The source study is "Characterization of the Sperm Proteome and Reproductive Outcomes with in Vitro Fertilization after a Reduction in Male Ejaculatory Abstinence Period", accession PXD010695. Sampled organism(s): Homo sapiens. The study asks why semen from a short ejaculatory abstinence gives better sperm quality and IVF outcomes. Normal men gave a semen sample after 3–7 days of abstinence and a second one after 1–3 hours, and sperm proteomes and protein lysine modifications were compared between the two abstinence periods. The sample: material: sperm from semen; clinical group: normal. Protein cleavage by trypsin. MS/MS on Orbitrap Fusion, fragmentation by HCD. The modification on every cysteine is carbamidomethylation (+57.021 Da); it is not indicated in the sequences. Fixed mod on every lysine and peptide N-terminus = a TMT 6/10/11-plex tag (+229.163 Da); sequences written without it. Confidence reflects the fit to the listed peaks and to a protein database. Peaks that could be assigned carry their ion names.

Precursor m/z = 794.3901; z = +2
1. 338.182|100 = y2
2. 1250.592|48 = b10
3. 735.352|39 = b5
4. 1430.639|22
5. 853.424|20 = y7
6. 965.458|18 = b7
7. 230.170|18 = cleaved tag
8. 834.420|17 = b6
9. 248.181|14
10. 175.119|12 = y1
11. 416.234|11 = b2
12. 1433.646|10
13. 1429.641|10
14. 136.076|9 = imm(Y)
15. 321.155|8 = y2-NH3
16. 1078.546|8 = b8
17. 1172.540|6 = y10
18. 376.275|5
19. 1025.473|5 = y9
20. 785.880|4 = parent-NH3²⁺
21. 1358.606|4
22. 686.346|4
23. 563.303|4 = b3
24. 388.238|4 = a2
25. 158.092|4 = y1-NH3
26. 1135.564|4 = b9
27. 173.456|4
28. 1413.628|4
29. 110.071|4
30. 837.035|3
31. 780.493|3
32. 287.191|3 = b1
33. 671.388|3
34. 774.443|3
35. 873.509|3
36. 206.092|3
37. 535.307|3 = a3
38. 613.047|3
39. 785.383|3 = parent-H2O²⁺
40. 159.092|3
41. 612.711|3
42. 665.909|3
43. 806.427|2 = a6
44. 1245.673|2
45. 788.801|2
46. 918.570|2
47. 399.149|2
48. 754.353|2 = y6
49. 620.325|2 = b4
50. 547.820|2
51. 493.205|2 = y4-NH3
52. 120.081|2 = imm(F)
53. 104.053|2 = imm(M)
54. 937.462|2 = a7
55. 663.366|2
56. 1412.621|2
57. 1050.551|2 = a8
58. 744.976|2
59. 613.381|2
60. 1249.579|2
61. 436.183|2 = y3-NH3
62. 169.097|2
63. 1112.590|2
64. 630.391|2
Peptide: GEFGDVMLGDYR 99%
Modified residues: only the fixed ones | Chemical formula: C67[13C]4H107N16[15N]O22S | Theoretical neutral mass: 1586.7602 Da | Explained intensity: 73% | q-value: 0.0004 | Residues whose order the peaks leave open: none